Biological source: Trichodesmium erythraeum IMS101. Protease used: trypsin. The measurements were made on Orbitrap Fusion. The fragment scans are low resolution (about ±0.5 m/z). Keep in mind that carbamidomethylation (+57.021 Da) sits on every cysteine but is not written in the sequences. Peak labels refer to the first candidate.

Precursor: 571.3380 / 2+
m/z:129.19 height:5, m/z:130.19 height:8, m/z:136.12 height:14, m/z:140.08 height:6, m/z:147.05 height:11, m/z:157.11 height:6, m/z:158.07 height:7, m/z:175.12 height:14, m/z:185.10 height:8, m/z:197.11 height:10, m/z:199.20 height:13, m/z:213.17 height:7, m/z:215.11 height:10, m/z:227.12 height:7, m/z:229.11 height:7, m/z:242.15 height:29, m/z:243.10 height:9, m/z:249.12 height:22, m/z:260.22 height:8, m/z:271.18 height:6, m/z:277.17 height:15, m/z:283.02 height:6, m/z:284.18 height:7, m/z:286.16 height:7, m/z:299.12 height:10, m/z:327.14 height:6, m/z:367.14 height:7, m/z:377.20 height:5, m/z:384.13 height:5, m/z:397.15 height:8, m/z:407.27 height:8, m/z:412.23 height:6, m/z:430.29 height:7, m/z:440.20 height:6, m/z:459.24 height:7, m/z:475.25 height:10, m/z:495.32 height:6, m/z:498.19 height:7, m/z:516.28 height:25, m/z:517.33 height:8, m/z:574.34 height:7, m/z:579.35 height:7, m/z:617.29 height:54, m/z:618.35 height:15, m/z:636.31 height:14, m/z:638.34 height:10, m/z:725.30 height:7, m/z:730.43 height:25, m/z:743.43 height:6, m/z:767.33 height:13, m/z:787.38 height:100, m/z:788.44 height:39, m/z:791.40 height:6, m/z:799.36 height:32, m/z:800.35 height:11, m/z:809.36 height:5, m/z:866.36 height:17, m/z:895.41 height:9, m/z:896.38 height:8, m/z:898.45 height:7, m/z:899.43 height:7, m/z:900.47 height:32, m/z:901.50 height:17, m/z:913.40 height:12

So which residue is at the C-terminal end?
Arginine (R).

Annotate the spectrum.
y1 175.12; y4 459.24; y5 516.28; y6 617.29; y7 730.43; y8 787.38; y9 900.47; b2 129.19; b3 242.15; b5 412.23; y1-H2O 157.11; y1-NH3 158.07; y2-NH3 286.16; a4 327.14; y5 isotope 517.33; y6 isotope 618.35; y8 isotope 788.44; y9 isotope 901.50

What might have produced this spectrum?
GAILGITGGVQR
Posterior probability: 99%

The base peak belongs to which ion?
The ion observed at m/z 787.38 is y8. It represents the last 8 residues (GITGGVQR), charge 1+.

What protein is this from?
Glycerol kinase (glpK, Q10Y19), residues 368 to 379.

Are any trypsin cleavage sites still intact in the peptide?
No, none.